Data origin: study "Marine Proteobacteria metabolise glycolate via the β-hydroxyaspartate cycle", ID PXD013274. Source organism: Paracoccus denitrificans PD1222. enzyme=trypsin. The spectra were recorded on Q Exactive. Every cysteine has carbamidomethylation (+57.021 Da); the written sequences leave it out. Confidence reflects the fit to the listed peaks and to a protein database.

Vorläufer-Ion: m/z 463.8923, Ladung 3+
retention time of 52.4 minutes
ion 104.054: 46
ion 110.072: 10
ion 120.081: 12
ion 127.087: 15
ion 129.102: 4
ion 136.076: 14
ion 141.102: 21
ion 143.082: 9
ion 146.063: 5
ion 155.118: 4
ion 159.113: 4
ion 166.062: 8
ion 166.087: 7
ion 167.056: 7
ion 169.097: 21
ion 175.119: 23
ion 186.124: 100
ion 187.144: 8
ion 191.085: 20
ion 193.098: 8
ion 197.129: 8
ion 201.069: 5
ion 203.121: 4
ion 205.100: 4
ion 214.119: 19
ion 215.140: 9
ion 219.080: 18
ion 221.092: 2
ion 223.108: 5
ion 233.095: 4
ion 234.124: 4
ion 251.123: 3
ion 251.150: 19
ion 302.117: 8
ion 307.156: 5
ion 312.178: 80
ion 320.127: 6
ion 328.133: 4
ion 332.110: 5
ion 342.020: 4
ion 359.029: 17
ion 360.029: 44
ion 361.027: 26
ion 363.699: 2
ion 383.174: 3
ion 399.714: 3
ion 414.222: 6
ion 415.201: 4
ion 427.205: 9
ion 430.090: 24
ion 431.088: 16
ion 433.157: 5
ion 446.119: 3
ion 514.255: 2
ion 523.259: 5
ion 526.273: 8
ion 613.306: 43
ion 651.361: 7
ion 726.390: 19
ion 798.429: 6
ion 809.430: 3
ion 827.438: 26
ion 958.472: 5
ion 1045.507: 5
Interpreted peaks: 175.119 = y1+ +R; 312.178 = y2+ +H; 427.205 = y3+ +D; 526.273 = y4+ +V; 613.306 = y5+ +S; 307.156 = y5++; 726.390 = y6+ +L; 363.699 = y6++; 827.438 = y7+ +T; 414.222 = y7++; 958.472 = y8+ +M; 1045.507 = y9+ +S; 523.259 = y9++; 214.119 = b2+ +NV; 205.100 = y3-H2O++; 809.430 = y7-H2O+; 514.255 = y9-H2O++; 328.133 = b3-NH3+; 186.124 = a2+; 187.144 = int(TL-CO); 191.085 = int(MS-CO); 197.129 = int(TL-H2O); 201.069 = int(MS-H2O); 215.140 = int(TL); 219.080 = int(MS); 233.095 = int(MT); 302.117 = int(SMT-H2O); 320.127 = int(SMT); 104.054 = imm(M); 110.072 = imm(H)
Potential peptides:
* NVMSMTLSVDHR: 99%
Modified residues: none; Error: +0.7 ppm; Explained intensity: 60%; Taxon: Paracoccus denitrificans; Measured neutral mass: 1388.655 Da; Residues the ladder does not order: N1-V2